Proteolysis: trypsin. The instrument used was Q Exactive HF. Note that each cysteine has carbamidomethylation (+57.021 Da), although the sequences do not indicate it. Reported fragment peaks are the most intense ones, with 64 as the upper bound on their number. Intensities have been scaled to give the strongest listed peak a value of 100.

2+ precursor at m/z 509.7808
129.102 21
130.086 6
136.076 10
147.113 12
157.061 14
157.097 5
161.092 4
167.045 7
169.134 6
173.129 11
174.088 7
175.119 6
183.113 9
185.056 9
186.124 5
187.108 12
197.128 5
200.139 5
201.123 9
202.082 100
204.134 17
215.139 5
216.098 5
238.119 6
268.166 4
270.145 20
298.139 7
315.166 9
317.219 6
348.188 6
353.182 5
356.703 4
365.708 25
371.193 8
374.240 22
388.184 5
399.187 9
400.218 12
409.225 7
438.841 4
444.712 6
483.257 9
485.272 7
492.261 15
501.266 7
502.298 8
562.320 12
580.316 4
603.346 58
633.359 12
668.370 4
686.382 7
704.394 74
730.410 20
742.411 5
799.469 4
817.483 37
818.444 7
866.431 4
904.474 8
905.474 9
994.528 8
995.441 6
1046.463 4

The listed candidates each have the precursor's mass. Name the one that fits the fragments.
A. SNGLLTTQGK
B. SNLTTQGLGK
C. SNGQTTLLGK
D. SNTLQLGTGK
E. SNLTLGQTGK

Which one? B, SNLTTQGLGK. Matching b and y ions: 5 for A, 10 for B, 5 for C, 5 for D and 7 for E.

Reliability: 0.99
Peaks accounted for: y1-H2O (129.10), y1-NH3 (130.09), y1 (147.11), a2 (174.09), b2-NH3 (185.06), y2-H2O (186.12), y2-NH3 (187.11), LT-H2O internal (197.13), b2 (202.08), y2 (204.13), LT internal (215.14), b3-NH3 (298.14), b3 (315.17), y3 (317.22), y4 (374.24), TTQG internal (388.18), b4-NH3 (399.19), TQGL internal (400.22), y5-NH3 (485.27), precursor-NH3(2+) (501.27), y5 (502.30), y6 (603.35), y7-H2O (686.38), y7 (704.39), y8-H2O (799.47), y8 (817.48)